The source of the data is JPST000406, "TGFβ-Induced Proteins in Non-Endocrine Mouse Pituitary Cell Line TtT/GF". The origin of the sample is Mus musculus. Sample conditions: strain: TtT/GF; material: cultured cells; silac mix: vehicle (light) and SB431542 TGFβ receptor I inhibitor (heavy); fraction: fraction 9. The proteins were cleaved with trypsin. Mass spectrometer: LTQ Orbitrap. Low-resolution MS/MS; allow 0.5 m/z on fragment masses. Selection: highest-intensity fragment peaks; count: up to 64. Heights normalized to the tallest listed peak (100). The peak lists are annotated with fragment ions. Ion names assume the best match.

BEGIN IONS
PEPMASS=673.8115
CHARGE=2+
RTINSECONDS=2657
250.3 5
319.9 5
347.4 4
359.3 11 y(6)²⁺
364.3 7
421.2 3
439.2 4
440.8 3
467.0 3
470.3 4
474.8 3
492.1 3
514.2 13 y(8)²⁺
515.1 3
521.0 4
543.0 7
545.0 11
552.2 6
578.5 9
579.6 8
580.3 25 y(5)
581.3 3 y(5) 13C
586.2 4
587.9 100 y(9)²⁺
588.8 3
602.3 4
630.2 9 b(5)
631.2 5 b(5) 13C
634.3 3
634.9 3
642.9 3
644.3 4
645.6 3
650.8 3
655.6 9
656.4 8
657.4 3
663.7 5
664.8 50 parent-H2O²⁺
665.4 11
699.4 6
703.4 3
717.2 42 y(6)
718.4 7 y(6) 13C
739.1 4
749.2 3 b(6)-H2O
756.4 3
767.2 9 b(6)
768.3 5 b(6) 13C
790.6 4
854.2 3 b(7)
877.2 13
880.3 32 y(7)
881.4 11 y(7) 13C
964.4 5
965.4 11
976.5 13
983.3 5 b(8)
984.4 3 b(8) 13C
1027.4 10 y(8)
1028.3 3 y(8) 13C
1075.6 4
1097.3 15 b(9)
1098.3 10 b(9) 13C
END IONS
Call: GDFFYHSENPK[+6.0201]
Confidence: secure, 99%
Runners-up: none
Theoretical neutral mass: 1345.6034 Da; Precursor error: +3.7 ppm; Bond coverage: 8 of 10; Protein's organism: Mus musculus; Precursor neutral mass: 1345.608 Da